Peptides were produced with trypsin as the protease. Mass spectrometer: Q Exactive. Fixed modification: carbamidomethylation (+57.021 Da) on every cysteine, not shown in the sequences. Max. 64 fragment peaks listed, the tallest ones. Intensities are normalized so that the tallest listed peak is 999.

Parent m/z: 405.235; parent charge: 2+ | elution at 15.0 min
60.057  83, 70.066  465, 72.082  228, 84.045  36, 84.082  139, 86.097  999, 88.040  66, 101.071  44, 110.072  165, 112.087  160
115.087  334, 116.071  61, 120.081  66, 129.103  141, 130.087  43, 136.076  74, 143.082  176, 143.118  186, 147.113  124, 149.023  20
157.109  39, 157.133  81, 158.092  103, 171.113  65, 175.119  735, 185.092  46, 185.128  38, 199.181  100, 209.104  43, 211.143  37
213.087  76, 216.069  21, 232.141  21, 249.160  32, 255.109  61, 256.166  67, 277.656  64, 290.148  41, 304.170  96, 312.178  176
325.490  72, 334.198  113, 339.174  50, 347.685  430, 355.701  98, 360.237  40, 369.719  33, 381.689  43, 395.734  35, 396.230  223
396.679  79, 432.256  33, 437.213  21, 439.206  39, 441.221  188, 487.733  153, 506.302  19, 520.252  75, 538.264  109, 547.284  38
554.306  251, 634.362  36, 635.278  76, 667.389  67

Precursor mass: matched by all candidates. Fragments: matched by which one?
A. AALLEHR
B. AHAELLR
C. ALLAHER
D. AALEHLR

Answer: A, AALLEHR.

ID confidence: confident, 99%
Assignments:
ion	m/z
imm L/I	86.097
y(1)	175.119
a(2)	115.087
y(4)	554.306
precursor-H2O 2+	396.230
y(3)	441.221
b(2)	143.082
y(2)	312.178
imm H	110.072
imm R-NH3	112.087
y(5) 2+	334.198
y(1)-NH3	158.092
int(AL-CO)	157.133
y(5)	667.389
b(3)	256.166
y(4) 2+	277.656
y(1)-H2O	157.109
int(AL)	185.128
imm E-H2O	84.045
y(6) 2+	369.719